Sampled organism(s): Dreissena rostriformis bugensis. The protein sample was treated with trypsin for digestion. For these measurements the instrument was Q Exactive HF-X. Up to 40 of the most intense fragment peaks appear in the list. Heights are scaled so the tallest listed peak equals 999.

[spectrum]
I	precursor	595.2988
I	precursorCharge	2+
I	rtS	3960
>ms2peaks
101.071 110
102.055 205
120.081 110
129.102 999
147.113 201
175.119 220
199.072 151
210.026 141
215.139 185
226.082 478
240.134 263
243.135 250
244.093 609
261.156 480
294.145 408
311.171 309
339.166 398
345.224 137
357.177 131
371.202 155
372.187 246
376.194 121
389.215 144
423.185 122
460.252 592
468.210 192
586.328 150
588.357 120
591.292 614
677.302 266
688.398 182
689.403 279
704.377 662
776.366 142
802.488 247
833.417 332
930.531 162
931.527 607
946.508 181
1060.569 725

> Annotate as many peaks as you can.
147.11 [y1], 261.16 [y2], 389.22 [y3], 460.25 [y4], 591.29 [y5], 704.38 [y6], 833.42 [y7], 946.51 [y8], 244.09 [b2], 357.18 [b3], 129.10 [y1-H2O], 371.20 [y3-H2O], 372.19 [y3-NH3], 226.08 [b2-H2O], 339.17 [b3-H2O], 468.21 [b4-H2O], 102.06 [a1], 215.14 [internal LE-CO], 243.14 [internal LE], 101.07 [imm. Q]

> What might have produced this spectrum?
ENLELMAQNK
ID confidence: very high, 99%
Could also be: none

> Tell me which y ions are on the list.
y1, y2, y3, y4, y5, y6, y7 and y8.

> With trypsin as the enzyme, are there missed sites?
No site was missed.

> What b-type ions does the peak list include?
b2 and b3.

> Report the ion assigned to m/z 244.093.
At m/z 244.093 the ion is b2, which denotes the first 2 residues (EN), charge 1+.